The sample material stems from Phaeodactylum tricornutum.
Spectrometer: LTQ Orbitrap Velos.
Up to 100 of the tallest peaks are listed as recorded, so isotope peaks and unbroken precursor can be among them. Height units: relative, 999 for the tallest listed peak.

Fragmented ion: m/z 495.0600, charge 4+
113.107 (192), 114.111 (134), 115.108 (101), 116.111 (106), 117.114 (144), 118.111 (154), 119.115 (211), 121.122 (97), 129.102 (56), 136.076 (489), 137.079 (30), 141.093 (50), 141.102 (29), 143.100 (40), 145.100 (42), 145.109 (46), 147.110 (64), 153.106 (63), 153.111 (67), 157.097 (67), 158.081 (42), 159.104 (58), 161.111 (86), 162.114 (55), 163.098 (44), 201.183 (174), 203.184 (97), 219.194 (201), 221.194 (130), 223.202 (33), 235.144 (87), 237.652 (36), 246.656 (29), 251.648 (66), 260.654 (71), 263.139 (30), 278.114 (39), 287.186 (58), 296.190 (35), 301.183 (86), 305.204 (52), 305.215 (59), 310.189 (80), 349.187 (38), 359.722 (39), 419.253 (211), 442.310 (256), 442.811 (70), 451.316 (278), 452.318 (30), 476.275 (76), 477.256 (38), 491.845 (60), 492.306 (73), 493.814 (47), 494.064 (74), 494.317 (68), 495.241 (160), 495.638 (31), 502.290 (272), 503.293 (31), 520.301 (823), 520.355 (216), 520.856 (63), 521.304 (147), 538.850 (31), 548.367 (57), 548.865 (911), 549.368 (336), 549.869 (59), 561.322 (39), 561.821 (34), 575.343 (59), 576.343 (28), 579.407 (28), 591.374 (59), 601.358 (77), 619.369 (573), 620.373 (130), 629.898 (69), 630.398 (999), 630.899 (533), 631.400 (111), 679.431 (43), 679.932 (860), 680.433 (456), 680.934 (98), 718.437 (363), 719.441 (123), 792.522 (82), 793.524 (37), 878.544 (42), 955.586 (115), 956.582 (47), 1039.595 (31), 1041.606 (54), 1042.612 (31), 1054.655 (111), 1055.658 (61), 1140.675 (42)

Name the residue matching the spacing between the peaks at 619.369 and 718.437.
With a residue mass of 99.068, valine (V) matches the gap of 99.068.

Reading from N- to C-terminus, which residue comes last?
Lysine [K].

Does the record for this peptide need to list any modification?
Yes. Modification list: an iTRAQ 8-plex tag on the N-terminus, an iTRAQ 8-plex tag on K9 and an iTRAQ 8-plex tag on K10.

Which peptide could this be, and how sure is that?
- (itraq8)-NTVVYGGVK(itraq8)K(itraq8) (99%)

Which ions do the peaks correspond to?
451.32 = y1 | 442.31 = y2^2+ | 491.85 = y3^2+ | 520.36 = y4^2+ | 548.87 = y5^2+ | 630.40 = y6^2+ | 679.93 = y7^2+ | 419.25 = b1 | 520.30 = b2 | 619.37 = b3 | 718.44 = b4 | 502.29 = b2-H2O | 601.36 = b3-H2O | 492.31 = a2 | 591.37 = a3 | 129.10 = internal GV-CO | 157.10 = internal GV | 235.14 = internal VY-CO | 263.14 = internal VY | 278.11 = internal YGG | 136.08 = Imm-Y | 305.22 = cleaved tag | 113.11 = reporter | 114.11 = reporter | 115.11 = reporter | 116.11 = reporter | 117.11 = reporter | 118.11 = reporter | 119.12 = reporter | 121.12 = reporter | 137.08 = Imm-Y isotope | 442.81 = y2^2+ isotope | 452.32 = y1 isotope | 503.29 = b2-H2O isotope | 520.86 = y4^2+ isotope | 521.30 = b2 isotope | 549.37 = y5^2+ isotope | 549.87 = y5^2+ 2nd isotope | 620.37 = b3 isotope | 630.90 = y6^2+ isotope | 631.40 = y6^2+ 2nd isotope | 680.43 = y7^2+ isotope | 680.93 = y7^2+ 2nd isotope | 719.44 = b4 isotope